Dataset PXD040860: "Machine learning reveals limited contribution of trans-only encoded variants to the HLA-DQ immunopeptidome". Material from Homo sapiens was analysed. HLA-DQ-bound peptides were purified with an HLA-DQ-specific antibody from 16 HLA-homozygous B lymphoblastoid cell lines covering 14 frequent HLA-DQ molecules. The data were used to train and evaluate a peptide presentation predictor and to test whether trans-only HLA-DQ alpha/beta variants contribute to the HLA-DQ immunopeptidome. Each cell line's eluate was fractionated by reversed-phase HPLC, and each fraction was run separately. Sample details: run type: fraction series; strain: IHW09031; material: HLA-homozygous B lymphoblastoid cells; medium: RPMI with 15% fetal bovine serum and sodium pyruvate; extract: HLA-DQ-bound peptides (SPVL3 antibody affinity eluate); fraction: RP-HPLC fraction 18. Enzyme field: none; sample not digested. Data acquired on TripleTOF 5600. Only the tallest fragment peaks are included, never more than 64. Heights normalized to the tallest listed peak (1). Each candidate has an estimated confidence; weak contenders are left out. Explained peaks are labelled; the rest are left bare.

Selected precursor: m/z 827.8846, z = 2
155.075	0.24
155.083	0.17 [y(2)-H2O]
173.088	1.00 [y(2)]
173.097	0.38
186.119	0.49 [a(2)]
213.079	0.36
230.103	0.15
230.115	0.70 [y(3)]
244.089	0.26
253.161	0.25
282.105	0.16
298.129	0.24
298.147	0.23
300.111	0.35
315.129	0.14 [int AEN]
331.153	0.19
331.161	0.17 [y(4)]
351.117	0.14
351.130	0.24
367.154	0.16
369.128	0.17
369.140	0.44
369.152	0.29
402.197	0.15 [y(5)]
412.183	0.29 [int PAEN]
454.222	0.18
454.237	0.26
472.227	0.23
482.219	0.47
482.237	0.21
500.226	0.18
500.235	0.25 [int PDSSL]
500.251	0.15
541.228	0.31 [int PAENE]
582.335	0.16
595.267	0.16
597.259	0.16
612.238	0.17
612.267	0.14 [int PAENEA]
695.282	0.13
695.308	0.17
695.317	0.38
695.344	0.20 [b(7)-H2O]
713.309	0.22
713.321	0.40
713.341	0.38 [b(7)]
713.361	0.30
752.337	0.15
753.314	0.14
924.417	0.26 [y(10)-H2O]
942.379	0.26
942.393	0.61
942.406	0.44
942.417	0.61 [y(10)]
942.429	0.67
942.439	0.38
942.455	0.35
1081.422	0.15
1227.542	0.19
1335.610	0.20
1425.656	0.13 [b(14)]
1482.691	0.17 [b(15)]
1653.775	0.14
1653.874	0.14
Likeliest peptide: NVPDSSLPAENEATGPG
Assignment confidence: good
Intensity explained: 32%; Bonds covered: 5 of 16; Measured neutral mass: 1653.755 Da; Order not shown by the fragments: N1-L7, P8-E12, P16-G17